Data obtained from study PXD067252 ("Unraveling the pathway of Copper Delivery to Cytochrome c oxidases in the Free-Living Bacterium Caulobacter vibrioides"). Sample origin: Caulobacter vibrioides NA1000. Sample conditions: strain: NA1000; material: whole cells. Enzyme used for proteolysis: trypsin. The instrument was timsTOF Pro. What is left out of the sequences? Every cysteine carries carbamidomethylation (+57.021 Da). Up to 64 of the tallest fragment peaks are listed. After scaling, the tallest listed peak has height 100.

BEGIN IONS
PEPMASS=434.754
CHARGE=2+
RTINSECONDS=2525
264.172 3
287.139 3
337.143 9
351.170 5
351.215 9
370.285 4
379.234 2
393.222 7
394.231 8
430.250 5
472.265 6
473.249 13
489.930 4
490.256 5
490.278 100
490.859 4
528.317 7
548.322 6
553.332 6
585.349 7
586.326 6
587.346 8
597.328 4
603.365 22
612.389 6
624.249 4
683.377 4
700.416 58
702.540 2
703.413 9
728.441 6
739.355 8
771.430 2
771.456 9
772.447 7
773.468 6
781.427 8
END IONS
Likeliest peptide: PAPLPAFR 99%
PTMs: none
Chemical formula: C42H65N11O9
Intensity explained: 59%
Cleavages seen: 5 of 7
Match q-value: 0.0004
Precursor neutral mass: 867.493 Da
Specificity: one end was not made by the enzyme
Order not fixed by the main ion series: A6-R8
Peak identities:
490.278  y4
700.416  y6
603.365  y5
473.249  y4-NH3
771.456  y7
393.222  y3
472.265  y4-H2O
586.326  y5-NH3
683.377  y6-NH3
379.234  b4